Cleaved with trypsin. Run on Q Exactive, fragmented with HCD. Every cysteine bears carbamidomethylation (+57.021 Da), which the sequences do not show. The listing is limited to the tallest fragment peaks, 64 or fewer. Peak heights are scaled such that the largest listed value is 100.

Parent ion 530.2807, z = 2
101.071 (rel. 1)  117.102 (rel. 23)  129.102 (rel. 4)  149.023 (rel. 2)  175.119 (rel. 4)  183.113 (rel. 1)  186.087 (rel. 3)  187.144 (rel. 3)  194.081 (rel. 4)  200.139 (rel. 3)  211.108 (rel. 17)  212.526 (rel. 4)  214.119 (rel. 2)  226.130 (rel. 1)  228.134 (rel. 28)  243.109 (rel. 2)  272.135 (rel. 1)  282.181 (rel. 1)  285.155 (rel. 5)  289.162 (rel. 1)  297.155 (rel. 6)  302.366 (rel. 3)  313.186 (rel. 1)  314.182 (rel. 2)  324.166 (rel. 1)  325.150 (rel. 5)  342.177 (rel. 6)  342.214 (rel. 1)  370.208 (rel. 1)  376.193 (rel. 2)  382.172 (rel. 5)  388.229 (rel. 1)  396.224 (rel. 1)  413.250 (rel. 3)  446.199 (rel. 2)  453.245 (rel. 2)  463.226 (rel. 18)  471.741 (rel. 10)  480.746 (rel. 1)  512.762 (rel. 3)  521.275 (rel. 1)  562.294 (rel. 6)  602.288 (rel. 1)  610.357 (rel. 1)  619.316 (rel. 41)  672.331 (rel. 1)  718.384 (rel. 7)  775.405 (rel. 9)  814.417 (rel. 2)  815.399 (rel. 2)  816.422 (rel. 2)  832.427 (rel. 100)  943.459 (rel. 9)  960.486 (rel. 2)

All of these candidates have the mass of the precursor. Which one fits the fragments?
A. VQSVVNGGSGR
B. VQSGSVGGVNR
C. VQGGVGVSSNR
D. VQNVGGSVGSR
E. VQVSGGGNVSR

C, which is VQGGVGVSSNR. How many b and y ions match? 6 for A, 8 for B, 14 for C, 9 for D and 5 for E.

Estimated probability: 0.99
Explained peaks: 101.07: immonium Q | 175.12: y1+ | 186.09: QG internal | 200.14: a2+ | 211.11: b2-NH3+ | 214.12: GGV internal | 228.13: b2+ | 243.11: QGG internal | 272.14: y2-NH3+ | 285.16: b3+ | 289.16: y2+ | 313.19: GVGV internal | 314.18: a4+ | 324.17: b4-H2O+ | 325.15: b4-NH3+ | 342.18: b4+ | 376.19: y3+ | 446.20: y4-NH3+ | 463.23: y4+ | 471.74: y10-H2O++ | 480.75: y10++ | 521.28: precursor-H2O++ | 562.29: y5+ | 602.29: y6-NH3+ | 619.32: y6+ | 718.38: y7+ | 775.41: y8+ | 814.42: y9-H2O+ | 815.40: y9-NH3+ | 832.43: y9+ | 943.46: y10-NH3+ | 960.49: y10+